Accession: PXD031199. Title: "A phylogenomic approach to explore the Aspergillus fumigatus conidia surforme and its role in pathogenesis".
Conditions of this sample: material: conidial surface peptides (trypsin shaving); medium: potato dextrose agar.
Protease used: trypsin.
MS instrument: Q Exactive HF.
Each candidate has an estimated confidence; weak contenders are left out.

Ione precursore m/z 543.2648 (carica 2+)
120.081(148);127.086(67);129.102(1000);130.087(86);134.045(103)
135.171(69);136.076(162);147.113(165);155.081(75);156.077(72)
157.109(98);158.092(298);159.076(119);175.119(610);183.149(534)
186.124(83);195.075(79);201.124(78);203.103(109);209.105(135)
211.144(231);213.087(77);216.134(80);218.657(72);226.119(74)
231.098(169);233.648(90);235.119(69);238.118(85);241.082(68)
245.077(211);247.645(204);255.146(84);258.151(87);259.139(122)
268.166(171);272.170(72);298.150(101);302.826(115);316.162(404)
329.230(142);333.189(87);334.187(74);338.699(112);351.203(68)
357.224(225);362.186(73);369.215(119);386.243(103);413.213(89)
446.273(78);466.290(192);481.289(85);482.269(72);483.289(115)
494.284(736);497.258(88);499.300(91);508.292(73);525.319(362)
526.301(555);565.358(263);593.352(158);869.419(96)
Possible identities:
  RTVHVTEED (confidence 98%)
Formula: C44H72N14O18
Monoisotopic mass: 1084.5149 Da
Error: +0.1 ppm
Matched intensity: 22%
Backbone bonds with an ion: 4 of 8
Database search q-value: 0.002
Order not fixed by the main ion series: R1-V3, T6-E8
Matched peaks: 494.28 [b_4], 565.36 [a_5], 357.22 [b_3], 245.08 [y_2-H2O], 247.65 [b_4++], 466.29 [a_4], 593.35 [b_5], 329.23 [a_3], 338.70 [b_6-H2O++], 134.05 [y_1]